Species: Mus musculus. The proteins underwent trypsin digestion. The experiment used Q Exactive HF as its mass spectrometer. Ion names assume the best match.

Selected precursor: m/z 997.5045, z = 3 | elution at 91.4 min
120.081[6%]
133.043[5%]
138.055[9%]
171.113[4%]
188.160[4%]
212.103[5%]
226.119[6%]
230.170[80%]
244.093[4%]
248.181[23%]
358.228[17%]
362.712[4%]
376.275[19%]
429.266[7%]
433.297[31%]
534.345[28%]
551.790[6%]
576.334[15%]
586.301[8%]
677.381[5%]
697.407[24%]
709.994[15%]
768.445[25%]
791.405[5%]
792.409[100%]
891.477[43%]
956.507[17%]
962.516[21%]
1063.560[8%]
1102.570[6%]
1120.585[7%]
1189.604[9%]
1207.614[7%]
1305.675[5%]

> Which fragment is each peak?
y1 +K(tmt) (376.275), y2 +G (433.297), y3 +T (534.345), y4 +Y (697.407), y5 +A (768.445), y7 +GM (956.507), b1 +(tmt)-Q (358.228), b2 +A (429.266), b3 +F (576.334), b4 +T (677.381), b5 +D (792.409), b6 +V (891.477), b7 +A (962.516), b8 +T (1063.560), b9 +G (1120.585), b10 +S (1207.614), b9-18 (1102.570), b10-18 (1189.604), internal VA (171.113), imm(F) (120.081), imm(C(cam)) (133.043), intact tag (230.170)

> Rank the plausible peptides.
(tmt)-QAFTDVATGSLGQGLGAAC(cam)GMAYTGK(tmt)
Confidence: 99%

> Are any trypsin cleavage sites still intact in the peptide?
No missed sites.

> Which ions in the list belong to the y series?
y1, y2, y3, y4, y5 and y7.

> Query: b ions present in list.
b1, b2, b3, b4, b5, b6, b7, b8, b9 and b10.

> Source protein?
Transketolase (Tkt, P40142), residues 115 to 140.